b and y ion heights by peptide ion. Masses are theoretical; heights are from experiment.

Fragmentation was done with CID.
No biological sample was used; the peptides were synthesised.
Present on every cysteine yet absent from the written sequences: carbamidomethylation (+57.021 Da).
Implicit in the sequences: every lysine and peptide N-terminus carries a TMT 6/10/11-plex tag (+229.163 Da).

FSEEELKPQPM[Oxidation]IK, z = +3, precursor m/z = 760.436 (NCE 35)
367.228	2	y4++
376.276	5	y1
377.239	3	b1
464.271	1	b2
479.783	2	y6++
489.360	2	y2
593.313	4	b3
658.412	6	y7++
661.374	100	b7++
714.954	10	y8++
722.356	5	b4
733.448	28	y4
773.930	28	b9++
779.476	4	y9++
843.997	3	y10++
851.398	8	b5
895.974	9	b11++
908.518	2	y11++
952.034	4	y12++
952.516	9	b12++
958.559	22	y6
964.482	4	b6
1321.740	5	b7

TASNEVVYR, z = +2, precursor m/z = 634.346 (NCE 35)
331.218	22	b1
338.182	13	y2
402.255	18	b2
437.251	9	y3
469.241	3	y8++
489.287	8	b3
536.319	70	y4
603.330	41	b4
665.362	7	y5
732.373	100	b5
779.405	11	y6
831.441	79	b6
866.437	29	y7
930.509	95	b7
937.474	46	y8
1093.573	39	b8

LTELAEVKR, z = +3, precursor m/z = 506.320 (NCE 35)
175.119	9	y1
266.692	1	y2++
316.226	45	y3++
343.254	7	b1
380.748	2	y4++
416.266	4	y5++
444.302	4	b2
472.808	100	y6++
532.377	1	y2
537.329	4	y7++
573.345	38	b3
587.853	17	y8++
631.445	1	y3
671.921	43	b8++
686.429	17	b4
757.466	11	b5
760.488	1	y4
831.525	2	y5
886.508	19	b6
985.577	2	b7

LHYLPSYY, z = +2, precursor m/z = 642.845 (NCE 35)
343.254	2	b1
345.145	9	y2
378.734	7	b4++
427.260	5	b5++
432.177	2	y3
470.776	11	b6++
480.313	9	b2
529.229	80	y4
552.308	10	b7++
756.461	100	b4
940.545	5	b6
942.436	1	y7
1103.609	1	b7

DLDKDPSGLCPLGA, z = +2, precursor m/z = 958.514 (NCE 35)
345.197	6	b1
357.213	9	y4
458.281	4	b2
517.244	12	y5
573.308	30	b3
615.343	11	b7++
630.328	4	y6
643.853	19	b8++
672.363	9	y11++
687.349	5	y7
700.395	29	b9++
729.877	12	y12++
774.381	6	y8
780.411	79	b10++
786.419	7	y13++
828.937	19	b11++
871.434	87	y9
885.479	69	b12++
913.990	38	b13++
930.566	19	b4
986.461	2	y10
1045.593	100	b5
1142.646	2	b6
1229.678	5	b7
1286.699	5	b8
1343.719	17	y11
1399.783	15	b9
1458.746	3	y12
1559.814	8	b10
1571.830	3	y13

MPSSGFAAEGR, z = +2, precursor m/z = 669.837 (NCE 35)
232.140	11	y2
361.211	37	b1
432.220	1	y4
489.736	2	y10++
503.257	2	y5
545.295	2	b3
632.328	2	b4
650.326	1	y6
689.349	4	b5
707.347	3	y7
794.379	2	y8
836.417	5	b6
881.411	3	y9
907.455	7	b7
978.492	100	b8
1107.534	21	b9
1164.556	4	b10

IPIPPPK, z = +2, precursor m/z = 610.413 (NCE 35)
334.221	12	y4++
343.254	60	b1
376.276	4	y1
440.307	3	b2
473.328	10	y2
553.391	32	b3
570.381	8	y3
667.434	100	y4
747.497	1	b5
780.518	1	y5
877.571	73	y6

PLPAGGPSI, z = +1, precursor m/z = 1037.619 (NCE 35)
316.187	2	y3
327.223	3	b1
373.208	1	y4
430.230	3	y5
440.307	100	b2
537.360	6	b3
598.320	46	y7
608.397	32	b4
665.418	28	b5
722.440	43	b6
819.493	2	b7
906.525	12	b8

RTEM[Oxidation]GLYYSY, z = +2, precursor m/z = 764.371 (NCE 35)
269.113	12	y2
386.271	5	b1
410.713	2	b5++
432.177	5	y3
467.255	10	b6++
487.319	2	b2
548.787	54	b7++
595.240	5	y4
616.362	37	b3
630.318	46	b8++
673.834	100	b9++
912.381	2	y7
933.503	17	b6
1096.566	27	b7
1259.629	12	b8

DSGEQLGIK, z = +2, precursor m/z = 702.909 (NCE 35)
330.236	2	y4++
345.197	49	b1
376.276	98	y1
432.229	13	b2
489.251	36	b3
546.381	100	y3
618.293	68	b4
659.465	45	y4
746.352	64	b5
787.524	37	y5
859.436	77	b6
916.457	66	b7
973.588	29	y7
1029.541	78	b8
1060.620	66	y8